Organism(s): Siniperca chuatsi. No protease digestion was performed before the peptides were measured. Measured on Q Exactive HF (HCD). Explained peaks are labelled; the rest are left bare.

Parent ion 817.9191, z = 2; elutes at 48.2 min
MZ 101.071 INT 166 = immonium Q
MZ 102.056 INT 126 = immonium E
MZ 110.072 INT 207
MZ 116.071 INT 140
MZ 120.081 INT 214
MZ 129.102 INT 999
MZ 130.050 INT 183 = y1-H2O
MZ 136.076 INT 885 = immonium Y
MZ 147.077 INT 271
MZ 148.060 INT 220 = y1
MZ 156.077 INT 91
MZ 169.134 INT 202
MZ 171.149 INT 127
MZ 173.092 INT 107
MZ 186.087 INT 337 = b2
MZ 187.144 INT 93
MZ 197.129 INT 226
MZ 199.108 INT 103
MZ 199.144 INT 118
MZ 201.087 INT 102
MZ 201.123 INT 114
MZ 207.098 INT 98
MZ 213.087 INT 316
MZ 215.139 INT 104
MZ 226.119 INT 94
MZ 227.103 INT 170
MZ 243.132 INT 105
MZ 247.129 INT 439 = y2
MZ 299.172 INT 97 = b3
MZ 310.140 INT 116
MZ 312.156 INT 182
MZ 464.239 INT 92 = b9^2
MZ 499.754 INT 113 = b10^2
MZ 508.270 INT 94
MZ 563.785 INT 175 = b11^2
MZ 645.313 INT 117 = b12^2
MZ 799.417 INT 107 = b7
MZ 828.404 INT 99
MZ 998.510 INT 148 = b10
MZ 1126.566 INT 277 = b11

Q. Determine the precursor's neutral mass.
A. 1633.824 Da, obtained as 2 × (m/z − 1.00728).

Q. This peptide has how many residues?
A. Residue count: 15.

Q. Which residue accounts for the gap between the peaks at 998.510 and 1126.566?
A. Peak-to-peak difference 128.056; matches glutamine (Q), residue mass 128.059.

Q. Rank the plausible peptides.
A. ANIKWGEAGAQYVVE [fairly confident]

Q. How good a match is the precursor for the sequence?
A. Compared with the calculated m/z (817.9123), the error amounts to +8.3 ppm.